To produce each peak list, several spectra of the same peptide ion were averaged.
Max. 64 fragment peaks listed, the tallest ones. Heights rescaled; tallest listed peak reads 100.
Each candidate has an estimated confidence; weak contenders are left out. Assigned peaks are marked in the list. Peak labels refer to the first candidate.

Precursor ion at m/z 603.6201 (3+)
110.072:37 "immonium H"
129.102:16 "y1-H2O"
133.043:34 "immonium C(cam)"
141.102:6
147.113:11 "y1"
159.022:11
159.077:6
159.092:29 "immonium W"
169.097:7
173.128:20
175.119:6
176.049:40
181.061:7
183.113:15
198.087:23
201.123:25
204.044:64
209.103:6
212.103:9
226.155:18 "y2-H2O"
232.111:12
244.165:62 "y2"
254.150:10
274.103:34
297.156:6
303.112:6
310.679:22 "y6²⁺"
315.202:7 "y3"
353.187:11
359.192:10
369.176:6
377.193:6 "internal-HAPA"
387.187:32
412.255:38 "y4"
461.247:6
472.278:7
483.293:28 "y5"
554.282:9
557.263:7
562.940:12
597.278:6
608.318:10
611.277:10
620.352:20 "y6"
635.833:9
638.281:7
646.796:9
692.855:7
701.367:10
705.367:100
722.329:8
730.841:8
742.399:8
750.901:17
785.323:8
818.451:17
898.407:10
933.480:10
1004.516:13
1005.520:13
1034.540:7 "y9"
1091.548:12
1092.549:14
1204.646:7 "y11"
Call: [Succinyl]-C[Carbamidomethyl]VNMVADLWHAPAPK
Estimated confidence: secure
Chemical formula: C80H121N21O23S2; Theoretical neutral mass: 1807.8386 Da; Bond coverage: 8 of 14

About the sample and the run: Taxon: Escherichia coli. Which fragmentation method? HCD.